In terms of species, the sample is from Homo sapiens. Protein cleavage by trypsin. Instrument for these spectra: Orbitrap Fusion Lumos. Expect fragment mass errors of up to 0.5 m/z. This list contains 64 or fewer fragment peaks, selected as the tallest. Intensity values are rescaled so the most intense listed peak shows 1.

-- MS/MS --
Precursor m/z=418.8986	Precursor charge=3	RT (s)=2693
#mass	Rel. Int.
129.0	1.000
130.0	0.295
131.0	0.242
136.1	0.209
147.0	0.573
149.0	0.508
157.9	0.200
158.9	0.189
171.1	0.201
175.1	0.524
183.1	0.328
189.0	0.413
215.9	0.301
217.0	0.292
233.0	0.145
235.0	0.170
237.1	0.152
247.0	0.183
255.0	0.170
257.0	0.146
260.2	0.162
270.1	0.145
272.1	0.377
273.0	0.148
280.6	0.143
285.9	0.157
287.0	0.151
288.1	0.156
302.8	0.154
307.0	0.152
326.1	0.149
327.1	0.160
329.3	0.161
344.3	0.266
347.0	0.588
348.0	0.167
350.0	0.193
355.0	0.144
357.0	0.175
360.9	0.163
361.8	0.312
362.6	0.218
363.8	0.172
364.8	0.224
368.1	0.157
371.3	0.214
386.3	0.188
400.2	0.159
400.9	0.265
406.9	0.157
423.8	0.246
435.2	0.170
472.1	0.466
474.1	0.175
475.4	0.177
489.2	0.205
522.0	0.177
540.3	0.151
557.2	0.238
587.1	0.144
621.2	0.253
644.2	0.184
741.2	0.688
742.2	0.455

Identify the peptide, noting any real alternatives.
1. ASQVKPGDSLPR | 99%

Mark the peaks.
y1 (175.1), y2 (272.1), y4 (472.1), y5 (587.1), y6 (644.2), y7 (741.2), y7 2+ (371.3), y8 2+ (435.2), b4 (386.3), b4-H2O or y3-NH3 (368.1)

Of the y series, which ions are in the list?
y1, y2, y4, y5, y6, y7 and y8.

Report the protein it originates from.
Alpha-2A adrenergic receptor (ADRA2A, P08913), residues 338 to 349.

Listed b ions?
b4.